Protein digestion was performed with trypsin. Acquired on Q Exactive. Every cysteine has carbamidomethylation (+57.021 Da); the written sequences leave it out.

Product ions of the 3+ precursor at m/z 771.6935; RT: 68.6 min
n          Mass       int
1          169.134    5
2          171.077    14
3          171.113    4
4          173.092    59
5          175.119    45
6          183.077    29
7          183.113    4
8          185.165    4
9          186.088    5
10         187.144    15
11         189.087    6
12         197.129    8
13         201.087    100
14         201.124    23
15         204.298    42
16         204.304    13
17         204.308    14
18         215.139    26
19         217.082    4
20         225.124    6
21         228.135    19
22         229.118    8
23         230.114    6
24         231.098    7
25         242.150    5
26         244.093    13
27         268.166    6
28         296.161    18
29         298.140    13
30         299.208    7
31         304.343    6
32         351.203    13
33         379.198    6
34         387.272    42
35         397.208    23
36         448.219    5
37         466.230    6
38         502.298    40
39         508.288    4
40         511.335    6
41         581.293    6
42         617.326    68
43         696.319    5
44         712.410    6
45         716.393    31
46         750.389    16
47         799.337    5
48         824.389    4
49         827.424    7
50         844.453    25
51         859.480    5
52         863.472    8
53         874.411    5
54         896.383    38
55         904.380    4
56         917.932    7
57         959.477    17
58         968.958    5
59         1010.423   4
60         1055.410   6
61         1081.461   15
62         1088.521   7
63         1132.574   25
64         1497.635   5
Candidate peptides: {"EALTSM[Oxidation]GDRFTEDQVDDVLR": "high, 90%"}
Modified residues: oxidation on M6
Calculated mass: 2312.0591 Da
Bonds covered: 9 of 19
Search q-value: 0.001
Neutral mass: 2312.059 Da
Assignments:
171.08: internal TS-H2O
173.09: a2
175.12: y1
183.08: b2-H2O
187.14: internal LT-CO
189.09: internal TS
197.13: internal LT-H2O
201.09: b2
215.14: internal LT
228.14: internal QV
231.10: internal TE
244.09: internal DQ
296.16: b3-H2O
387.27: y3
397.21: b4-H2O
502.30: y4
617.33: y5
716.39: y6
799.34: b14++
824.39: y14-NH3++
827.42: y7-NH3
844.45: y7
959.48: y8
1088.52: y9